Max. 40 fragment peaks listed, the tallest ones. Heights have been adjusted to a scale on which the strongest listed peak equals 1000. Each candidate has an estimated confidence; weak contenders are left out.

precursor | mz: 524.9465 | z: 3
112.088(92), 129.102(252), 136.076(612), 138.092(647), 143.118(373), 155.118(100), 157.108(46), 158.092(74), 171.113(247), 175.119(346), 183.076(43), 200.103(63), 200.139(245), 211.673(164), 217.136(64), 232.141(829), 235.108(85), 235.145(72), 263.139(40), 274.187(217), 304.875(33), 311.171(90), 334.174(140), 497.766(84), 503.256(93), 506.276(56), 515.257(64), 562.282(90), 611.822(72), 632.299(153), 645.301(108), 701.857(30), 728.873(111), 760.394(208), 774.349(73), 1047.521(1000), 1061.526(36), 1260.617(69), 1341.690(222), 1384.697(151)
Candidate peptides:
  VAYVEPSRRPADGR (confidence 90%)
PTMs: none
Monoisotopic mass: 1571.8168 Da
Matched intensity: 51%
Order not shown by the fragments: V1-A2, V4-E5, P6-R9, P10-D12
Fragment matches:
112.088(92) <immonium R-NH3>, 129.102(252) <unknown>, 136.076(612) <immonium Y>, 138.092(647) <unknown>, 143.118(373) <a_2>, 155.118(100) <unknown>, 157.108(46) <y_1-H2O>, 158.092(74) <y_1-NH3>, 171.113(247) <b_2>, 175.119(346) <y_1>, 183.076(43) <unknown>, 200.103(63) <unknown>, 200.139(245) <unknown>, 211.673(164) <unknown>, 217.136(64) <unknown>, 232.141(829) <y_2>, 235.108(85) <int AY>, 235.145(72) <int YV-CO>, 263.139(40) <int YV>, 274.187(217) <unknown>, 304.875(33) <unknown>, 311.171(90) <unknown>, 334.174(140) <b_3>, 497.766(84) <y_9-NH3++>, 503.256(93) <unknown>, 506.276(56) <y_9++>, 515.257(64) <y_5>, 562.282(90) <b_5>, 611.822(72) <y_11-NH3++>, 632.299(153) <unknown>, 645.301(108) <unknown>, 701.857(30) <y_12++>, 728.873(111) <y_13-NH3++>, 760.394(208) <unknown>, 774.349(73) <unknown>, 1047.521(1000) <unknown>, 1061.526(36) <unknown>, 1260.617(69) <unknown>, 1341.690(222) <b_12>, 1384.697(151) <y_12-H2O>

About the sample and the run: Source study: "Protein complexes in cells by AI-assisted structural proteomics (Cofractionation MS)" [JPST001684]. Sample source (organism): Bacillus subtilis subsp. subtilis str. 168. Recorded for this sample: strain: 168. For digestion, trypsin was used. Which instrument? Q Exactive.